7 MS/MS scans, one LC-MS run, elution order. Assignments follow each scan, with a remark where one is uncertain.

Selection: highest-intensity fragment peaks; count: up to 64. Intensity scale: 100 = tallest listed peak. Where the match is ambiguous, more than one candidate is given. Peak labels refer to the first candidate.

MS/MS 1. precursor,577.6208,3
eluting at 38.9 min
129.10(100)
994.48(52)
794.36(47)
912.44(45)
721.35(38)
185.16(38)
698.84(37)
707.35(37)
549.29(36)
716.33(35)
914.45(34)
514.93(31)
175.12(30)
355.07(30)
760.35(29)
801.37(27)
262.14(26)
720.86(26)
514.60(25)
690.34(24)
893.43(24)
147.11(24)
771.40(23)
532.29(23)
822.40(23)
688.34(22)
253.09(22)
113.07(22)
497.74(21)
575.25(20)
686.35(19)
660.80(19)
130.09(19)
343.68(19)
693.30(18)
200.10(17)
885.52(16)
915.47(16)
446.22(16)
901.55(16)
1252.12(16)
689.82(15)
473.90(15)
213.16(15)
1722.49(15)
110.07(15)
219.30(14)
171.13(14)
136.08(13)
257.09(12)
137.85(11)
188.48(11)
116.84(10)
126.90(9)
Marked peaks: 147.11 = y1 +K, 262.14 = y2 +D, 549.29 = y5 +STV, 686.35 = y6 +H, 343.68 = y6^2, 801.37 = y7 +D, 914.45 = y8 +L, 707.35 = y12^2, 771.40 = y13^2 +K, 514.60 = y13^3, 575.25 = b5, 688.34 = b6 +L, 129.10 = y1-H2O, 130.09 = y1-NH3, 698.84 = y12-NH3^2, 110.07 = imm H, 514.93 = y13^3 13C
Proposed peptide: GMKEELQLDHSTVDK with an M+1 precursor, firm
PTMs: none | Calculated monoisotopic mass: 1728.8352 Da | Cleavages seen: 10 of 14

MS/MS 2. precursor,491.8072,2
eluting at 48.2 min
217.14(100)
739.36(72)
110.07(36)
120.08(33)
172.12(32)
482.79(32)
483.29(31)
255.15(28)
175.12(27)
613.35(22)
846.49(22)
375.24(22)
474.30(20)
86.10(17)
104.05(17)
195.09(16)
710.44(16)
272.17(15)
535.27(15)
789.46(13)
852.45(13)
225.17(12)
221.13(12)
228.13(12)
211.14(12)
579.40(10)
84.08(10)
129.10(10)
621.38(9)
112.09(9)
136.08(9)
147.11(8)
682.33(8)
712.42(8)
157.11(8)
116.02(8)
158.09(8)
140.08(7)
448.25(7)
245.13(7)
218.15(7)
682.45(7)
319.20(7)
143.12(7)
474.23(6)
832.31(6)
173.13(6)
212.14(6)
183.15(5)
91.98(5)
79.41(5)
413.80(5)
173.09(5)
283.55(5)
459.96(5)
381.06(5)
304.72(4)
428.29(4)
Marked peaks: 175.12 = y1 +R, 272.17 = y2 +P, 613.35 = y5 +PLM, 712.42 = y6 +V, 579.40 = b5, 710.44 = b6 +M, 157.11 = y1-H2O, 158.09 = y1-NH3, 255.15 = y2-NH3, 682.45 = a6, 482.79 = p-NH3^2, 86.10 = imm L/I, 104.05 = imm M, 112.09 = imm R-NH3
Proposed peptide: RLVPLMPR with an M+1 precursor, firm
PTMs: none | Calculated monoisotopic mass: 980.5953 Da | Cleavages seen: 5 of 7

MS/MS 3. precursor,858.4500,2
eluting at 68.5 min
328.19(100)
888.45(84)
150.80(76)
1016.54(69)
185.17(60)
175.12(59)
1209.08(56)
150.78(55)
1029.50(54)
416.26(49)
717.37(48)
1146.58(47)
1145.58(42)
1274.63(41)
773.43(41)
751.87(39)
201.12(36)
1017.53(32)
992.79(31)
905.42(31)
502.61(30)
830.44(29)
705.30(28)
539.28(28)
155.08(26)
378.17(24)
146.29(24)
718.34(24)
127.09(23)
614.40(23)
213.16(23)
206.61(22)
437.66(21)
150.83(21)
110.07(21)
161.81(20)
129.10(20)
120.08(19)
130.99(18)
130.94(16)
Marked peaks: 175.12 = y1 +R, 416.26 = y3 +LQ, 773.43 = y6 +ELD, 888.45 = y7 +D, 1016.54 = y8 +K, 1145.58 = y9 +E, 1274.63 = y10 +E, 751.87 = y12^2 +DI, 213.16 = b2 +LV, 328.19 = b3 +D, 185.17 = a2, 1146.58 = y9 13C
Proposed peptide: LVDIEEKDELDLQR with an M+1 precursor, firm
PTMs: none | Calculated monoisotopic mass: 1713.8785 Da | Cleavages seen: 9 of 13

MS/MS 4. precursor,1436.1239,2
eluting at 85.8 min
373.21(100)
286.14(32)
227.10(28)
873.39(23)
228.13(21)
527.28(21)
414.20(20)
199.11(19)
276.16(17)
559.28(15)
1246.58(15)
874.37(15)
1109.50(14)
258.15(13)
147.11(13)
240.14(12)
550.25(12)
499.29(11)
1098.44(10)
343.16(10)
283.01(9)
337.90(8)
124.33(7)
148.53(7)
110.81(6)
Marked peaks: 147.11 = y1 +K, 276.16 = y2 +E, 373.21 = y3 +P, 559.28 = y5 +AD, 1098.44 = y19^2, 286.14 = b3 +ADV, 414.20 = b4 +Q, 527.28 = b5 +L, 258.15 = a3, 199.11 = internal PE-CO, 227.10 = internal PE, 228.13 = internal VQ, 343.16 = internal DVQ
Proposed peptide: ADVQLFMDDDSYSHHSGLEYADPEK with an M+2 precursor, good
PTMs: none | Calculated monoisotopic mass: 2868.2185 Da | Cleavages seen: 8 of 24

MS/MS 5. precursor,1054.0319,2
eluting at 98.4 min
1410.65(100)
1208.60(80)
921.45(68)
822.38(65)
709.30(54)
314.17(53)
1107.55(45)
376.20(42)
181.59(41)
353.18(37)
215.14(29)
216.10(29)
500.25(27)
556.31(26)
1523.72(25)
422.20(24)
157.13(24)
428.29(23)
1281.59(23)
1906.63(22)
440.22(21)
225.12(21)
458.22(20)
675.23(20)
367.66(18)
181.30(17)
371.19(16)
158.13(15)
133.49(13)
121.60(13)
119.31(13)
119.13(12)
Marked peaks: 1107.55 = y12, 314.17 = b3 +LEA, 371.19 = b4 +G, 556.31 = b6 +GK, 225.12 = b2-H2O, 353.18 = b4-H2O, 215.14 = a2
Proposed peptide: LEAGGKGTERGSGSSKPTGSSR with an M+1 precursor, tentative

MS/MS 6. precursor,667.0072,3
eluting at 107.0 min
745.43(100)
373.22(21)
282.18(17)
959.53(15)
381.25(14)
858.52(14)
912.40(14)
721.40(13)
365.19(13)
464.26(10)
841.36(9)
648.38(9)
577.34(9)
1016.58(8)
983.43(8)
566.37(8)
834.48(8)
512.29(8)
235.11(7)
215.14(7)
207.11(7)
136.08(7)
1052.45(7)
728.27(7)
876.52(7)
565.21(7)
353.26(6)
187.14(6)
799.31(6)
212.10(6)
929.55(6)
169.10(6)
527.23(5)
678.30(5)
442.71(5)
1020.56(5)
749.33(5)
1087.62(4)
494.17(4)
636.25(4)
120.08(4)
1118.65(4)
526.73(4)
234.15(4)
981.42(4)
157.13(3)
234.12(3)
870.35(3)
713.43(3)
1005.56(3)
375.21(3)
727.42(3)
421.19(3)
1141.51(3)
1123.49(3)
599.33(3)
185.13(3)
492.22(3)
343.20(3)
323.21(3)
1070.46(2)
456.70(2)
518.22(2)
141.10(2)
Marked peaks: 234.15 = y2 +SK, 365.19 = y3 +M, 464.26 = y4 +V, 577.34 = y5 +L, 648.38 = y6 +A, 745.43 = y7 +P, 373.22 = y7^2, 858.52 = y8 +L, 929.55 = y9 +A, 1016.58 = y10 +S, 1087.62 = y11 +A, 235.11 = b2 +YA, 728.27 = b6, 841.36 = b7 +L, 912.40 = b8 +A, 983.43 = b9 +A, 1070.46 = b10 +S, 1141.51 = b11 +A, 727.42 = y7-H2O, 1052.45 = b10-H2O, 1123.49 = b11-H2O, 207.11 = a2, 141.10 = internal PA-CO, 157.13 = internal AI-CO, 169.10 = internal PA, 185.13 = internal AI, 282.18 = internal ALP, 343.20 = internal SALA, 381.25 = internal PALV, 494.17 = internal AIC(+119.00)S, 512.29 = internal PALVM, 599.33 = internal PALVMS, 136.08 = imm Y
Proposed peptide: YAIC(+119.00)SALAASALPALVMSK, good
PTMs: cysteinylation on C4 | Calculated monoisotopic mass: 1997.9988 Da | Precursor error: +0.5 ppm | Cleavages seen: 13 of 18

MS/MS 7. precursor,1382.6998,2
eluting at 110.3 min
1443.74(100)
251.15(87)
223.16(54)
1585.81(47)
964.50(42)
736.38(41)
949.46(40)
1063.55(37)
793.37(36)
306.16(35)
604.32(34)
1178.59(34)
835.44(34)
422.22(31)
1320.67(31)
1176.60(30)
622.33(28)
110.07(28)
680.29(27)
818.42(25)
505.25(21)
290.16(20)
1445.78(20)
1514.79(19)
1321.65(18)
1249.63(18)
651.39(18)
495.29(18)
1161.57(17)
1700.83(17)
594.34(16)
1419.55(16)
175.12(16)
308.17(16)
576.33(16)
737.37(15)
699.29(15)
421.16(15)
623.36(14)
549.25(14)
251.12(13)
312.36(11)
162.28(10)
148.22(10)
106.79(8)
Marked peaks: 175.12 = y1 +R, 306.16 = y2 +M, 549.25 = y4 +NE, 680.29 = y5 +M, 793.37 = y6 +I, 949.46 = y8 +GV, 1176.60 = y10 +NL, 1443.74 = y13 +PGL, 1514.79 = y14 +A, 1585.81 = y15 +A, 1700.83 = y16 +D, 251.15 = b2 +HL, 308.17 = b3 +G, 422.22 = b4 +N, 622.33 = b6 +TV, 736.38 = b7 +N, 835.44 = b8 +V, 964.50 = b9 +E, 1063.55 = b10 +V, 1178.59 = b11 +D, 1249.63 = b12 +A, 1320.67 = b13 +A, 290.16 = b3-H2O, 505.25 = b5-H2O, 604.32 = b6-H2O, 818.42 = b8-NH3, 1161.57 = b11-NH3, 223.16 = a2, 495.29 = internal PGLNL, 110.07 = imm H
Proposed peptide: HLGNTVNVEVDAAPGLNLGVIMNEMR with an M+1 precursor, firm
PTMs: none | Calculated monoisotopic mass: 2762.3844 Da | Cleavages seen: 18 of 25

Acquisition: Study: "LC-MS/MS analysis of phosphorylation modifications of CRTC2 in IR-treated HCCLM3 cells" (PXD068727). The sample analysed here came from Homo sapiens. Recorded for this sample: strain: HCCLM3; material: cells; treatment: ionizing irradiation; extract: CRTC2 pull-down, tryptic digest. Proteins were digested with trypsin. Mass spectrometer: Orbitrap Eclipse. Fragmentation method: HCD.